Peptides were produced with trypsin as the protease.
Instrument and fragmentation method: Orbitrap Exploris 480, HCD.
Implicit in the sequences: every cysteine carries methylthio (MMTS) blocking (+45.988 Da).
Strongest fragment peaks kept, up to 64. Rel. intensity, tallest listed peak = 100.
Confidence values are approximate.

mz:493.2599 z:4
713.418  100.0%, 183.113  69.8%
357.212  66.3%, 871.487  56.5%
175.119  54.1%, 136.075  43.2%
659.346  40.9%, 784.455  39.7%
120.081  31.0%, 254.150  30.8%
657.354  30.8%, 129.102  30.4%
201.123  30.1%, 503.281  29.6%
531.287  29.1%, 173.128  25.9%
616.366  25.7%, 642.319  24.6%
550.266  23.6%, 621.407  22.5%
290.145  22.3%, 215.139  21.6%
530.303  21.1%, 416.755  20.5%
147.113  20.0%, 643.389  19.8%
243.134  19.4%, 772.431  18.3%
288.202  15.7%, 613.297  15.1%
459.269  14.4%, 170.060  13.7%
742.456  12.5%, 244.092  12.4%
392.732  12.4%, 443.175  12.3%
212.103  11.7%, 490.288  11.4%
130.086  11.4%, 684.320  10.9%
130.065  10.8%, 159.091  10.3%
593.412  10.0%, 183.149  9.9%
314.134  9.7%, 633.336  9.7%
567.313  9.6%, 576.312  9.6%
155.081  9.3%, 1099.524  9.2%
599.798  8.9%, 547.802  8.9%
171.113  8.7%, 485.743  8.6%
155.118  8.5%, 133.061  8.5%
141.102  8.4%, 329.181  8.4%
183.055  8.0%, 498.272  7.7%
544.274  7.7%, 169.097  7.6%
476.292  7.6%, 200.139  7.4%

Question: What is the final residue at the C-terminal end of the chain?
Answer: Arginine (R)

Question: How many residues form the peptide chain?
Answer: The peptide is 17 residues long.

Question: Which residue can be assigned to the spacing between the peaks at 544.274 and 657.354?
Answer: gap=113.080; residue=leucine or isoleucine (L/I); residue mass=113.084

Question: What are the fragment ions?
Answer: 129.102 is b2 2+ | 175.119 is y1 | 288.202 is y2 | 314.134 is int(PTD) | 329.181 is b6 2+ | 443.175 is int(PTDE) | 485.743 is b9 2+ | 531.287 is y4 | 544.274 is b5 | 550.266 is b10 2+ | 599.798 is b11 2+ | 642.319 is y5-NH3 | 657.354 is b6 | 659.346 is y5 | 772.431 is y6 | 1099.524 is b10

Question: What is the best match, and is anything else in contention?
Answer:
* KKN[Deamidated]GDIPTDEVLQNEIR | 95%